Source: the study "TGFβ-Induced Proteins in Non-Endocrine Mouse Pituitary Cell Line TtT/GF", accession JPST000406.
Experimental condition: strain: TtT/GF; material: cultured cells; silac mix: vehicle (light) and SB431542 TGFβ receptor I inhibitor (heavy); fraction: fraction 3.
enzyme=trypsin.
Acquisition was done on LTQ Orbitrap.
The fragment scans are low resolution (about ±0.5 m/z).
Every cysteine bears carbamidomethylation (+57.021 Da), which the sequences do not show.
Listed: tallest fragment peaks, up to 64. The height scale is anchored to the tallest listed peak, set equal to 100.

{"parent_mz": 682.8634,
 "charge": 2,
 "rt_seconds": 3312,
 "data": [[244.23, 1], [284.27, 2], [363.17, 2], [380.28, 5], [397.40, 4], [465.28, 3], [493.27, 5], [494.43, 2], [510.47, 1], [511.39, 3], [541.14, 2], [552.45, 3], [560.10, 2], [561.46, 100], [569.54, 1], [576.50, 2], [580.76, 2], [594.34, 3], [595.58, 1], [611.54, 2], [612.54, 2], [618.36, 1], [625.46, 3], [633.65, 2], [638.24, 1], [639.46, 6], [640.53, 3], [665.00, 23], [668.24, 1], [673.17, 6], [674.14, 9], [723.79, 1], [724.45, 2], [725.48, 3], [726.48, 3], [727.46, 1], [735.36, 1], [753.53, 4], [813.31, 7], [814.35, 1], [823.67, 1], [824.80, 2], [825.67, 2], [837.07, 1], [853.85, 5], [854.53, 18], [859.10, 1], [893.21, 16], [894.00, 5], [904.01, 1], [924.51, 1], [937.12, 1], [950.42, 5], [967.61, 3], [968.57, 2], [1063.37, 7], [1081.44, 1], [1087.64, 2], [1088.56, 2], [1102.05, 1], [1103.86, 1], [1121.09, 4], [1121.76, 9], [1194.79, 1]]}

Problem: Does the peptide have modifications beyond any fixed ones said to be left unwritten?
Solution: Yes, namely a heavy SILAC label on K12.

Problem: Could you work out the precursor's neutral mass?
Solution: 1363.712 Da, where the mass equals 2 times (m/z − 1.00728).

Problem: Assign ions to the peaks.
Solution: y2 +MK[+6.0201] at 284.27, y3 +I at 397.40, y4 +I at 510.47, y5 +D at 625.46, y6 +Q at 753.53, y7 +T at 854.53, y8 +L at 967.61, y10 +PG at 1121.76, y10++ at 561.46, b5 at 511.39, b9 at 968.57, b5-H2O at 493.27, b6-H2O at 594.34, precursor-H2O++ at 674.14

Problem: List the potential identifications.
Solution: ENPGLTQDIIMK[+6.0201] (very high, 99%)